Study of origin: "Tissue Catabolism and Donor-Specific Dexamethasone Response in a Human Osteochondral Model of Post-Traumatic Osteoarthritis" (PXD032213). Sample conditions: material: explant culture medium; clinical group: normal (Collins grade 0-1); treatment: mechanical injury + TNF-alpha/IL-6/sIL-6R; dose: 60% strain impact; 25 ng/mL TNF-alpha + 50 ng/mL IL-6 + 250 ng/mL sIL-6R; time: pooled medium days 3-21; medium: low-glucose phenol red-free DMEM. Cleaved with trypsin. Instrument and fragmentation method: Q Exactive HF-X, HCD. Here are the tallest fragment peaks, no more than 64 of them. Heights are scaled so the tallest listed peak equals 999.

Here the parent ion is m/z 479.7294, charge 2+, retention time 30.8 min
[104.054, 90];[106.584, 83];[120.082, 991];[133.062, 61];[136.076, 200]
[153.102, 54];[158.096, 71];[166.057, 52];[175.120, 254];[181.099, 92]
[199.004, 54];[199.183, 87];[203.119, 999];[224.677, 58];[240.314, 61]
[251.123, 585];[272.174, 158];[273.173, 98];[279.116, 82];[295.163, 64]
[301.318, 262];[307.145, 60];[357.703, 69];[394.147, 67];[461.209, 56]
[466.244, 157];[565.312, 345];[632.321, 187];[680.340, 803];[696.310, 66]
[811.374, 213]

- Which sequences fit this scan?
  FMDVYQR, firm

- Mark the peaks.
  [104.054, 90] imm(M);[106.584, 83] n/a;[120.082, 991] imm(F);[133.062, 61] n/a;[136.076, 200] imm(Y)
[153.102, 54] n/a;[158.096, 71] n/a;[166.057, 52] n/a;[175.120, 254] y1;[181.099, 92] n/a
[199.004, 54] n/a;[199.183, 87] n/a;[203.119, 999] n/a;[224.677, 58] n/a;[240.314, 61] n/a
[251.123, 585] a2;[272.174, 158] n/a;[273.173, 98] n/a;[279.116, 82] b2;[295.163, 64] n/a
[301.318, 262] n/a;[307.145, 60] n/a;[357.703, 69] n/a;[394.147, 67] b3;[461.209, 56] n/a
[466.244, 157] y3;[565.312, 345] y4;[632.321, 187] n/a;[680.340, 803] y5;[696.310, 66] n/a
[811.374, 213] y6

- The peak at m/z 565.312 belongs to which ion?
  m/z: 565.312 | Ion: y4 | Description: the last 4 residues (VYQR), charge 1+

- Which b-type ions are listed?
  b2 and b3.

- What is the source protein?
  Vascular endothelial growth factor A, long form (VEGFA, P15692), residues 223 to 229.